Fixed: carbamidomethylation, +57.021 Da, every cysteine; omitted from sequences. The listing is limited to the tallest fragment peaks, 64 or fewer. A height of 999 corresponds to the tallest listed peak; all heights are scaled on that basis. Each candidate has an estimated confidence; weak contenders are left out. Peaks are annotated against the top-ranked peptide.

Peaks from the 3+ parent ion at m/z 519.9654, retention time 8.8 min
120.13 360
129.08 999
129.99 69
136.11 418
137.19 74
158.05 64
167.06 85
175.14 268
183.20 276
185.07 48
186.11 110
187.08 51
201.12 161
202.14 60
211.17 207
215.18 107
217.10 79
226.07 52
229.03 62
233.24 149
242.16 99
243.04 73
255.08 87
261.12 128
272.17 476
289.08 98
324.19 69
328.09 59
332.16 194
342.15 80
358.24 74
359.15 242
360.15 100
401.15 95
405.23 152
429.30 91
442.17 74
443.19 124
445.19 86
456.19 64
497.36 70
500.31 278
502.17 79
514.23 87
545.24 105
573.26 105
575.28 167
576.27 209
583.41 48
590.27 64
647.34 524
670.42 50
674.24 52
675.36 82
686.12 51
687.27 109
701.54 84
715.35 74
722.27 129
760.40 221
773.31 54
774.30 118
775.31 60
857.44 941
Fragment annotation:
ion	m/z
y(1)	175.14
y(2)	272.17
y(3)	401.15
y(3)^2	201.12
y(4)	500.31
y(5)	647.34
y(5)^2	324.19
y(6)	760.40
y(7)	857.44
y(7)^2	429.30
y(12)^2	715.35
b(5)	573.26
b(6)	701.54
y(1)-NH3	158.05
b(2)-H2O	242.16
b(4)-H2O	442.17
b(4)-NH3	443.19
b(6)-H2O^2	342.15
prec-H2O^3	514.23
immonium F	120.13
Match: KMEALKPLFVEPR (99%)
PTMs: none
Elemental formula: C72H120N18O18S
Calculated monoisotopic mass: 1556.8749 Da
Matched intensity: 43%
Cleavages seen: 9 of 12
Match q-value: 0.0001
Neutral mass: 1556.874 Da

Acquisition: The digestion used trypsin. Analysis was carried out on Orbitrap Fusion Lumos. Low-resolution MS/MS; allow 0.5 m/z on fragment masses.